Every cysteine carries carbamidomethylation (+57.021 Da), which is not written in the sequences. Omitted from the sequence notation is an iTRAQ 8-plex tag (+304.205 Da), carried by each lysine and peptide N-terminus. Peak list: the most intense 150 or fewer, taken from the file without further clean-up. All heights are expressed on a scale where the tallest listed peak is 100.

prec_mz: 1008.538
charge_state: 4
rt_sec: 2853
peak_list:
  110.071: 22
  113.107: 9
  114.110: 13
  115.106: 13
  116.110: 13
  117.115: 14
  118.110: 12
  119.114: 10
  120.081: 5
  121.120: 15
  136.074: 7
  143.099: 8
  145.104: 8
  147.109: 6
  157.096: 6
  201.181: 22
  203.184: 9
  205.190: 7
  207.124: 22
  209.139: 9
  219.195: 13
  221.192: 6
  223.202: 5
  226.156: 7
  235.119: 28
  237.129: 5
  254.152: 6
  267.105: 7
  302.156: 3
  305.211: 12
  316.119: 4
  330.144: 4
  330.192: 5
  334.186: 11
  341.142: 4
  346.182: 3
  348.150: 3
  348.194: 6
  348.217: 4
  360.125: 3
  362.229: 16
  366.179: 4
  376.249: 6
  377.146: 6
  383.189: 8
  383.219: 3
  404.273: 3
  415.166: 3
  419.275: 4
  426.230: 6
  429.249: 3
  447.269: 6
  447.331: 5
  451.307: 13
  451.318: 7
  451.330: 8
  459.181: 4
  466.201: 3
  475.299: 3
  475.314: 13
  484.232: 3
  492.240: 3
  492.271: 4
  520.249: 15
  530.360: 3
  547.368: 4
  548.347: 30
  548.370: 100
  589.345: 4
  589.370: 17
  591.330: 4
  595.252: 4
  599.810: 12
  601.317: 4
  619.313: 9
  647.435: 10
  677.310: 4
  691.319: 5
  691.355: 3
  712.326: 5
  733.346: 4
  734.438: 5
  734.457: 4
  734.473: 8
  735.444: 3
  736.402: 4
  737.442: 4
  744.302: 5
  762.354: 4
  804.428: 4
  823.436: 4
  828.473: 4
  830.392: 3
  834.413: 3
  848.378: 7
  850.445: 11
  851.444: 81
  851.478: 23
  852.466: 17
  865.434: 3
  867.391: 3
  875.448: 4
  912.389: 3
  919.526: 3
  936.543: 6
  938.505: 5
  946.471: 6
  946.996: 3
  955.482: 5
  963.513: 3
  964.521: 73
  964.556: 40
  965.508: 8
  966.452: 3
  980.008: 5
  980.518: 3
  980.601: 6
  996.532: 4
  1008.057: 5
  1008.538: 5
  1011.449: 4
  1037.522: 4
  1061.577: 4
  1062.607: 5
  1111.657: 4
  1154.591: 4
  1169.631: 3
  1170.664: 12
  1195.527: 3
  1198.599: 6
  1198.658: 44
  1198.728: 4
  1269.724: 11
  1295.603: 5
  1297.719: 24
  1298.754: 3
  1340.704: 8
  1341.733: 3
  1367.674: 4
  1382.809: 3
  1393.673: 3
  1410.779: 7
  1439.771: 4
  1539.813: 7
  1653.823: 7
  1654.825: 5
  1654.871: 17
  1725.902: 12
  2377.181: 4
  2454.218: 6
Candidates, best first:
#1 GINFDLPHVIEDAPSYPGVEHVGGDMFVSVPK (near certain)
Modifications: only the fixed ones; Formula: C170[13C]14H280N44[15N]2O53S; Intensity explained: 55%; Backbone bonds with an ion: 22 of 31; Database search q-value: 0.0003
Annotated peaks:
ion	m/z
y1	451.318
y2	548.370
y3	647.435
y4	734.473
y6	980.601
y7	1111.657
y10	1340.704
y11	1439.771
y16^2	980.008
y20	2377.181
y23^2	1367.674
b1	362.229
b2	475.314
b3	589.370
b5	851.444
b6	964.556
b7	1061.577
b8	1198.658
b9	1297.719
b10	1410.779
b11	1539.813
b12	1654.871
b13	1725.902
b15^2	955.482
y2-H2O	530.360
b5-NH3	834.413
b15-NH3^2	946.996
b19-H2O^2	1154.591
a2	447.331
a6	936.543
a9	1269.724
a10	1382.809
GV internal	157.096
PH-CO internal	207.124
PH internal	235.119
EH internal	267.105
PHV internal	334.186
NFD internal	377.146
PGVE internal	383.189
LPHV internal	447.269
PGVEH internal	520.249
PGVEHV internal	619.313
H immonium	110.071
Y immonium	136.074
intact tag	305.211
reporter ion	113.107
reporter ion	114.110
reporter ion	115.106
reporter ion	116.110
reporter ion	117.115
reporter ion	118.110
reporter ion	119.114
reporter ion	121.120
y16^2 M+1	980.518

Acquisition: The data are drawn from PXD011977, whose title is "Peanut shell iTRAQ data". The sample was taken from Arachis hypogaea. Sample conditions: run type: fraction series; material: shell; extract: high-pH reversed-phase peptide fraction; itraq channels: mixed treatment conditions. The enzyme used for digestion was trypsin. Mass spectrometer: TripleTOF 5600.